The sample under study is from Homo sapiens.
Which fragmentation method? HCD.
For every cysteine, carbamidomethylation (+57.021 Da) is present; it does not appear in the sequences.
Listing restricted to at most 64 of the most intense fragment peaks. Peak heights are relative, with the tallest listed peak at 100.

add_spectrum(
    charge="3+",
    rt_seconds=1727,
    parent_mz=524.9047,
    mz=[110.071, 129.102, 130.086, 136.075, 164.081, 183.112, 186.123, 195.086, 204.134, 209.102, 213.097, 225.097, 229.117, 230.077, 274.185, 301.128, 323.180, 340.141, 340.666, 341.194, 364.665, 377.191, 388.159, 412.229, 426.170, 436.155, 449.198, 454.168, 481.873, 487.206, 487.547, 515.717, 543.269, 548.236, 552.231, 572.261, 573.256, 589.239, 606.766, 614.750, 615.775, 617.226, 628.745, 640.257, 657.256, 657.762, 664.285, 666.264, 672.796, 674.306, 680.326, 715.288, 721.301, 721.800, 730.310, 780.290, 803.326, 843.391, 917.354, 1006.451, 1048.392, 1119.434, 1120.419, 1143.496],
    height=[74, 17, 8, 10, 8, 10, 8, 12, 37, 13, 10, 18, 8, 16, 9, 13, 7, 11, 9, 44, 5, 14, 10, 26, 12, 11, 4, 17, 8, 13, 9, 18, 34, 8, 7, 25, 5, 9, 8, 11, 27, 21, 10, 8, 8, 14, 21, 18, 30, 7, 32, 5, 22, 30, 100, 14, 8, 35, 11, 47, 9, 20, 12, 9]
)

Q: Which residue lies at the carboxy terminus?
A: Residue: lysine (K).

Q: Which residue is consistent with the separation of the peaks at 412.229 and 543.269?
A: The difference is 131.040, which corresponds to methionine (M), residue mass 131.040.

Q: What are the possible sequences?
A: LN[Deamidated]NSHYYHMAHGK (prob. 0.99)

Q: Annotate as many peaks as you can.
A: 730.310 -> b6, 110.071 -> immonium H, 1006.451 -> y8, 341.194 -> y3, 204.134 -> y2, 843.391 -> y7, 543.269 -> y5, 680.326 -> y6, 721.800 -> y12-NH3 2+, 672.796 -> y11 2+, 615.775 -> y10 2+, 412.229 -> y4, 572.261 -> y9 2+, 721.301 -> y12-H2O 2+, 664.285 -> y11-NH3 2+, 225.097 -> SH internal, 515.717 -> b8 2+, 129.102 -> y1-H2O, 454.168 -> N[Deamidated]NSH internal, 230.077 -> N[Deamidated]N internal, 487.206 -> y12 3+, 209.102 -> AH internal, 301.128 -> HY internal, 195.086 -> HG internal, 340.141 -> HMA internal, 136.075 -> immonium Y, 388.159 -> SHY internal, 340.666 -> y6 2+, 186.123 -> y2-H2O, 229.117 -> b2, 606.766 -> y10-H2O 2+, 130.086 -> y1-NH3, 323.180 -> y3-H2O